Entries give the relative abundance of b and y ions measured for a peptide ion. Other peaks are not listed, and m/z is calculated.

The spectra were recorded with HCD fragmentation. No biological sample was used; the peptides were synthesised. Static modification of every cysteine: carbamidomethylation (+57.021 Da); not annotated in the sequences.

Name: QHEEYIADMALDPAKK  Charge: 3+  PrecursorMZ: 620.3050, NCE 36
pk 147.113 31 [y1]
pk 198.087 14 [b3++]
pk 266.125 6 [b2]
pk 275.208 27 [y2]
pk 395.167 4 [b3]
pk 443.298 100 [y4]
pk 524.210 6 [b4]
pk 558.325 18 [y5]
pk 671.409 20 [y6]
pk 687.273 42 [b5]
pk 742.446 31 [y7]
pk 800.357 13 [b6]
pk 873.486 14 [y8]
pk 986.421 13 [b8]
pk 988.513 15 [y9]
pk 1059.550 19 [y10]

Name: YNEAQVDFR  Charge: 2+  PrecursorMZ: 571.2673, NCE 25
pk 175.119 6 [y1]
pk 278.114 83 [b2]
pk 322.187 60 [y2]
pk 407.156 39 [b3]
pk 432.714 1 [y7++]
pk 437.214 35 [y3]
pk 478.193 16 [b4]
pk 489.736 11 [y8++]
pk 536.283 48 [y4]
pk 606.252 7 [b5]
pk 664.341 79 [y5]
pk 705.320 4 [b6]
pk 735.378 83 [y6]
pk 820.347 5 [b7]
pk 864.421 100 [y7]
pk 978.464 28 [y8]

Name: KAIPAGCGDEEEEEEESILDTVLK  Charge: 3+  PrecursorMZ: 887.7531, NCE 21
pk 147.113 23 [y1]
pk 200.139 3 [b2]
pk 260.197 19 [y2]
pk 313.223 76 [b3]
pk 359.265 9 [y3]
pk 460.313 22 [y4]
pk 481.313 11 [b5]
pk 538.335 4 [b6]
pk 564.753 3 [b11++]
pk 575.340 61 [y5]
pk 629.274 18 [b12++]
pk 638.338 8 [y11++]
pk 688.424 100 [y6]
pk 693.796 35 [b13++]
pk 698.365 7 [b7]
pk 758.317 63 [b14++]
pk 801.508 41 [y7]
pk 822.838 80 [b15++]
pk 870.414 8 [b9]
pk 930.876 47 [b17++]
pk 987.418 29 [b18++]
pk 999.456 9 [b10]
pk 1017.583 55 [y9]
pk 1043.960 31 [b19++]
pk 1090.973 4 [y19++]
pk 1101.473 11 [b20++]
pk 1146.625 41 [y10]
pk 1151.997 13 [b21++]
pk 1175.018 56 [y21++]
pk 1257.542 17 [b12]
pk 1258.073 11 [b23++]
pk 1275.668 23 [y11]
pk 1386.584 13 [b13]
pk 1404.710 11 [y12]
pk 1515.627 10 [b14]

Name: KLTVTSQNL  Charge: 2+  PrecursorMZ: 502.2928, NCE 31
pk 132.102 65 [y1]
pk 242.186 26 [b2]
pk 246.145 90 [y2]
pk 272.179 5 [b5++]
pk 343.234 35 [b3]
pk 374.203 19 [y3]
pk 436.745 17 [b8++]
pk 442.302 96 [b4]
pk 461.235 16 [y4]
pk 543.350 76 [b5]
pk 562.283 11 [y5]
pk 630.382 41 [b6]
pk 758.441 100 [b7]
pk 872.484 64 [b8]

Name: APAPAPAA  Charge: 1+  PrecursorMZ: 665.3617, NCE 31
pk 169.097 62 [b2]
pk 240.134 22 [b3]
pk 329.182 100 [y4]
pk 337.187 64 [b4]
pk 408.224 18 [b5]
pk 497.272 77 [y6]
pk 576.314 12 [b7]

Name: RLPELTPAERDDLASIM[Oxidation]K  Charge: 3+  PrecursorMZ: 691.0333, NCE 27
pk 147.113 37 [y1]
pk 270.192 8 [b2]
pk 294.148 58 [y2]
pk 355.713 4 [b6++]
pk 407.232 8 [y3]
pk 494.264 9 [y4]
pk 496.288 14 [b4]
pk 532.774 13 [y9++]
pk 565.301 4 [y5]
pk 582.330 5 [b10++]
pk 609.372 8 [b5]
pk 639.844 17 [b11++]
pk 678.385 22 [y6]
pk 681.340 13 [y12++]
pk 697.357 73 [b12++]
pk 710.420 17 [b6]
pk 753.899 16 [b13++]
pk 788.406 10 [y14++]
pk 789.418 46 [b14++]
pk 793.412 3 [y7]
pk 832.934 77 [b15++]
pk 889.476 100 [b16++]
pk 901.454 8 [y16++]
pk 908.439 3 [y8]
pk 957.996 6 [y17++]
pk 962.993 52 [b17++]
pk 1007.552 5 [b9]
pk 1361.673 2 [y12]